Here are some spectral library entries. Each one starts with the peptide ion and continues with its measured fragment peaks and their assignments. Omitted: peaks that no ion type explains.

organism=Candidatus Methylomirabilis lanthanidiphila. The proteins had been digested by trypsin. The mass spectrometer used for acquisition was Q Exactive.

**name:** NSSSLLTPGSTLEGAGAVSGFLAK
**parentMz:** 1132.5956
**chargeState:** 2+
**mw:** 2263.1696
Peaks
(120.079 91) Imm-F
(129.103 105) y1-H2O
(147.113 75) y1
(197.129 64) int LT-H2O
(199.108 62) int TP
(201.123 70) y2-NH3
(202.082 165) b2
(215.140 70) int LT
(218.150 67) y2
(343.163 57) int TPGS
(358.136 120) b4-H2O
(471.220 107) b5-H2O
(472.207 61) b5-NH3
(489.229 60) b5
(535.327 59) y5
(584.305 55) b6-H2O
(585.290 104) b6-NH3
(622.356 100) y6
(685.355 57) b7-H2O
(686.340 86) b7-NH3
(703.366 80) b7
(721.425 96) y7
(849.483 209) y9
(920.516 74) y10
(977.541 267) y11
(1106.588 131) y12
(1320.697 74) y14
(1407.748 72) y15
(1464.771 71) y16
(1543.834 67) y17-H2O
(1561.827 1000) y17
(1662.876 534) y18
(1775.960 141) y19
END
Match confidence: very high, 99%

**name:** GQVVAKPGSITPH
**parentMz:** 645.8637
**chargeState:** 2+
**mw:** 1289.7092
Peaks
(169.061 192) b2-NH3
(186.087 1000) b2
(235.119 504) y2-H2O
(253.129 855) y2
(285.156 845) b3
(384.225 105) b4
(438.236 128) b5-NH3
(456.244 116) int PGSIT
(708.367 679) y7
(836.470 89) y8
(1006.572 132) y10
END
Match confidence: very high, 99%